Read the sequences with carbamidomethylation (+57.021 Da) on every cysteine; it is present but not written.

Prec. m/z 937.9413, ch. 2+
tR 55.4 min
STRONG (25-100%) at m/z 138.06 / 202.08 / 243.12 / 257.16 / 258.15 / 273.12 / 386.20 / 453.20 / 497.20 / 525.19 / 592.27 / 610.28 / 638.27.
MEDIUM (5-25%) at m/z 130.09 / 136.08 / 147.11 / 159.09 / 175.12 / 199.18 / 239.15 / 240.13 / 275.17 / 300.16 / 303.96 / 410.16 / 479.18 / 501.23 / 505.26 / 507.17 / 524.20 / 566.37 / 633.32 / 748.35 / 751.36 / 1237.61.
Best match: SNALDIIFQTDQTEQK plus an aluminium ion in place of three protons (+23.958 Da), site not determined (0.90)
From protein: Complement C1s subcomponent (C1S, A0A9L0SXE9) | Protein's organism: Equus caballus | Neutral mass: 1873.868 Da
Assigned peaks:
130.09 y1-NH3
147.11 y1
202.08 b2
257.16 y2-H2O
258.15 y2-NH3
273.12 b3
275.17 y2
386.20 b4
497.20 a5
505.26 y4
507.17 b5-H2O
525.19 b5
610.28 a6
633.32 y5
638.27 b6
748.35 y6
751.36 b7
1237.61 y10

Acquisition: This one is from Equus caballus. The sample: material: synovial fluid; health: osteochondrosis; extract: ProteoMiner low-abundance protein enrichment, on-bead tryptic digest. Peptides were generated by digestion with trypsin. The instrument in this experiment was Q Exactive.